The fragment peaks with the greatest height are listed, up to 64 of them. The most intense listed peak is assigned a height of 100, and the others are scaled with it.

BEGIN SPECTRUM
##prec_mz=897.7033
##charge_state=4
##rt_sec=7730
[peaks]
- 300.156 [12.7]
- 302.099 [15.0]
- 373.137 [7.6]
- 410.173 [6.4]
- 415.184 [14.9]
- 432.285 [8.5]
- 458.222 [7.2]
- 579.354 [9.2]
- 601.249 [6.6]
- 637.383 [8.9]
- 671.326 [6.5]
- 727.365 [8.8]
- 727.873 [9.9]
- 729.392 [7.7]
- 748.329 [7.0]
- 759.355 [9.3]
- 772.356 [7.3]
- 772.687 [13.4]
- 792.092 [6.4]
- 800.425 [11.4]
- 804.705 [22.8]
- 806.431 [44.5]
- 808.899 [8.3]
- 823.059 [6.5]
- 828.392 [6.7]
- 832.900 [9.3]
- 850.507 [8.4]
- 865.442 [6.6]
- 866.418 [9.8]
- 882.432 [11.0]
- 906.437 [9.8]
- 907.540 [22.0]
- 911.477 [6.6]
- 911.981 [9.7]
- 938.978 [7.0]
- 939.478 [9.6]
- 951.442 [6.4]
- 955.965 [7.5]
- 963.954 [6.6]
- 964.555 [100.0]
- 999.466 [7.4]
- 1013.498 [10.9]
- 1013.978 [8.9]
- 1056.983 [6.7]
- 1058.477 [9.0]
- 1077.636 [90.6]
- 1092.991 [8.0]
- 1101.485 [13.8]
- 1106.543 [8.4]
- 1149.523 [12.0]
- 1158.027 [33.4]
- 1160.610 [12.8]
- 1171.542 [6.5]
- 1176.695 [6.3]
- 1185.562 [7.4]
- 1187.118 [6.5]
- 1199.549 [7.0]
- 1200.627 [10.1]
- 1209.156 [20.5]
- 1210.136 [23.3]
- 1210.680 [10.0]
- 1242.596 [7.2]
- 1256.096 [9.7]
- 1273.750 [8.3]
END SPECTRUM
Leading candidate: LGEDADFFYLPPMAAKPELGNPVLGGGTLFTIAK with a potassium ion in place of a proton (+37.956 Da); the site is not settled
ID confidence: 0.40
Other contenders: -
Observed mass: 3586.784 Da
Interpreted peaks:
964.555 → y10
1077.636 → y11
806.431 → y24^3+
1158.027 → b21^2+
907.540 → y9
1209.156 → y24^2+
302.099 → GED internal
415.184 → b4
1160.610 → y23^2+
300.156 → b3
1149.523 → b21-NH3^2+
1200.627 → y24-NH3^2+
1256.096 → b23^2+
911.981 → y18^2+ isotope
579.354 → y5
637.383 → y13^2+
432.285 → y4
850.507 → y8
1273.750 → y13
373.137 → GEDA internal
748.329 → b7
911.477 → y18^2+
601.249 → b6
1171.542 → b10
410.173 → DFF internal
1176.695 → y12

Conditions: The protein sample was treated with trypsin for digestion. Data were collected on Q Exactive.